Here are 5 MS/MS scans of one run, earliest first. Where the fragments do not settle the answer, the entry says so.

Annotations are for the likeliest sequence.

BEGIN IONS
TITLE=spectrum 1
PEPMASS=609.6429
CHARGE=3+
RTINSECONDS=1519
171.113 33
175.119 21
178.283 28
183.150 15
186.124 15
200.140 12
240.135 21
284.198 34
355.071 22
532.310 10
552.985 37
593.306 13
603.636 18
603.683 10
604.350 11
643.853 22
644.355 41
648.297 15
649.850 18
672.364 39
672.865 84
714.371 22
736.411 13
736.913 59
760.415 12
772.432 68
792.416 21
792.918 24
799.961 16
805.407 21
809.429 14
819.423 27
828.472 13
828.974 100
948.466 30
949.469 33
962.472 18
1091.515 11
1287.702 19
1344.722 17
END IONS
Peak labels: no assignments
Rank 1: unknown

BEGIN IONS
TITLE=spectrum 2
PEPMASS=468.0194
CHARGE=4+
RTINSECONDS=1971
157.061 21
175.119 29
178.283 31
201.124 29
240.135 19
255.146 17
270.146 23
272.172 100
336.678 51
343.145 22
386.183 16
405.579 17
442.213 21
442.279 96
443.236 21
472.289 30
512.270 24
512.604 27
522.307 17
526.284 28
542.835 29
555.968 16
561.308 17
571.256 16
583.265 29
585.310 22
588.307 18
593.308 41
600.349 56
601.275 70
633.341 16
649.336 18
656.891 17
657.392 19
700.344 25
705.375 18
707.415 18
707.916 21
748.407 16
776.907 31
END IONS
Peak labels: 175.119 is y1+, 272.172 is y2+, 472.289 is y4+, 600.349 is y11++, 656.891 is y12++, 707.415 is y13++, 201.124 is b2+, 255.146 is y2-NH3+, 270.146 is b3-H2O+, 657.392 is y12++ M+1, 707.916 is y13++ M+1
Rank 1: LSSPATLNSRVATVSLPR
Assignment confidence: probable

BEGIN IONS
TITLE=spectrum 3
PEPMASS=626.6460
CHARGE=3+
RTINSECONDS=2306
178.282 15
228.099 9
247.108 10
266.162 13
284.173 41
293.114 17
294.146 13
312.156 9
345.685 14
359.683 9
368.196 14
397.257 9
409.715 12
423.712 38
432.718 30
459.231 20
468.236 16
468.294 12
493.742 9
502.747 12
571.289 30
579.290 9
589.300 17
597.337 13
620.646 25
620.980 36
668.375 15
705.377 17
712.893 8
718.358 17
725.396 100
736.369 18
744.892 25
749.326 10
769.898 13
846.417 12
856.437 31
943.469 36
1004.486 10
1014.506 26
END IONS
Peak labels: no assignments
Rank 1: not identified

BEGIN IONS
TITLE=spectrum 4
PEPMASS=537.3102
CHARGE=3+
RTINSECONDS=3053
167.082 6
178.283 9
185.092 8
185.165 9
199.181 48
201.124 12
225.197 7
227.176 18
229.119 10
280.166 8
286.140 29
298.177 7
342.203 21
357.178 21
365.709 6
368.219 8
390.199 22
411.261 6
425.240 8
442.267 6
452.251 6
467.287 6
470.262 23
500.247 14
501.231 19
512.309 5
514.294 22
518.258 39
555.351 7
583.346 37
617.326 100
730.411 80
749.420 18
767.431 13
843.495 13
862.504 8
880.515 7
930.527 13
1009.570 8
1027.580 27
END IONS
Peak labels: 390.199 is y3+, 518.258 is y4+, 617.326 is y5+, 730.411 is y6+, 365.709 is y6++, 843.495 is y7+, 930.527 is y8+, 1027.580 is y9+, 514.294 is y9++, 227.176 is b2+, 342.203 is b3+, 512.309 is b5+, 583.346 is b6+, 767.431 is b8+, 880.515 is b9+, 500.247 is y4-H2O+, 501.231 is y4-NH3+, 1009.570 is y9-H2O+, 749.420 is b8-H2O+, 862.504 is b9-H2O+, 199.181 is a2+, 555.351 is a6+, 167.082 is internal-PS-H2O, 185.092 is internal-PS, 201.124 is internal-SI, 229.119 is internal-LD, 280.166 is internal-PSI-H2O, 286.140 is internal-DLG, 298.177 is internal-PSI, 357.178 is internal-DLGA, 411.261 is internal-PSII
Rank 1: LLDLGAPSIIVQNEK
Assignment confidence: confident

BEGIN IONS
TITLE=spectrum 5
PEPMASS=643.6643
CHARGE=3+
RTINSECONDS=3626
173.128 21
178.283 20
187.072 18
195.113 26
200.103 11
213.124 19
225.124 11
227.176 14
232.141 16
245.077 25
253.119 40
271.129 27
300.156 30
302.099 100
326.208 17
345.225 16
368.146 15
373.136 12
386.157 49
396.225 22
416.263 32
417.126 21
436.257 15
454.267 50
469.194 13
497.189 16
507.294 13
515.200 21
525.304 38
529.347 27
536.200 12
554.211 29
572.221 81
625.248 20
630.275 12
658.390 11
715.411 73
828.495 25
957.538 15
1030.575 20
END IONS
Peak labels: 232.141 is y2+, 345.225 is y3+, 416.263 is y4+, 529.347 is y5+, 658.390 is y6+, 715.411 is y7+, 828.495 is y8+, 957.538 is y9+, 187.072 is b2+, 300.156 is b3+
Rank 1: GEILADGPSMELGELALGR with an M+1 precursor
Assignment confidence: probable

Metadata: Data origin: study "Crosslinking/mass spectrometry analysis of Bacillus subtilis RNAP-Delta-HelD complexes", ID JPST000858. Crosslinking mass spectrometry was used to probe how binding of the delta subunit and HelD reshapes Bacillus subtilis RNA polymerase. RNAP purified from a helD/rpoE deletion strain was assembled alone, with delta, with HelD, or with both. Each complex was crosslinked with sulfo-SDA and analysed unfractionated and as size-exclusion fractions enriched for crosslinked peptides. Digestion: trypsin. The instrument used was Orbitrap Fusion Lumos.